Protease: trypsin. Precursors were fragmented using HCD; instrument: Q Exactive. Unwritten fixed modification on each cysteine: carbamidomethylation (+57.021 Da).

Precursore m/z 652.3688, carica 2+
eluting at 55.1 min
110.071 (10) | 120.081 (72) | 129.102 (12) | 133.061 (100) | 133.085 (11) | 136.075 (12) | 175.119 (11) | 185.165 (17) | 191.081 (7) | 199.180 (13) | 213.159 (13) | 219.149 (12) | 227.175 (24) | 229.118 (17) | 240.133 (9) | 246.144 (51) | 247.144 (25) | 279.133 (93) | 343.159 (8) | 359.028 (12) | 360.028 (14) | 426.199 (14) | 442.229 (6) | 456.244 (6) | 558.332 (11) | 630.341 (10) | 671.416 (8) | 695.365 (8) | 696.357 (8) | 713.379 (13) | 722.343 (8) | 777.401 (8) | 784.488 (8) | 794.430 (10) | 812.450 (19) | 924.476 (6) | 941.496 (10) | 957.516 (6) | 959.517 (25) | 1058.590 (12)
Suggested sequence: EKLDNLVFVIN
Certainty: 99%
Next best: none in contention
Modified residues: none; Elemental formula: C60H98N14O18; Monoisotopic mass: 1302.7184 Da; Intensity explained: 57%; Backbone bonds with an ion: 5 of 10; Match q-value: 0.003; Stretches of unproven order: E1-L6
Peaks accounted for:
110.071 (10) (unknown) | 120.081 (72) (imm. F) | 129.102 (12) (unknown) | 133.061 (100) (y1) | 133.085 (11) (unknown) | 136.075 (12) (unknown) | 175.119 (11) (unknown) | 185.165 (17) (int(LV-CO)) | 191.081 (7) (unknown) | 199.180 (13) (unknown) | 213.159 (13) (int(LV)) | 219.149 (12) (int(VF-CO)) | 227.175 (24) (unknown) | 229.118 (17) (y2-NH3) | 240.133 (9) (b2-H2O) | 246.144 (51) (y2) | 247.144 (25) (int(VF)) | 279.133 (93) (unknown) | 343.159 (8) (int(LDN)) | 359.028 (12) (unknown) | 360.028 (14) (unknown) | 426.199 (14) (unknown) | 442.229 (6) (int(DNLV)) | 456.244 (6) (int(LDNL)) | 558.332 (11) (unknown) | 630.341 (10) (unknown) | 671.416 (8) (unknown) | 695.365 (8) (b6-H2O) | 696.357 (8) (b6-NH3) | 713.379 (13) (b6) | 722.343 (8) (unknown) | 777.401 (8) (unknown) | 784.488 (8) (unknown) | 794.430 (10) (unknown) | 812.450 (19) (b7) | 924.476 (6) (unknown) | 941.496 (10) (unknown) | 957.516 (6) (unknown) | 959.517 (25) (b8) | 1058.590 (12) (b9)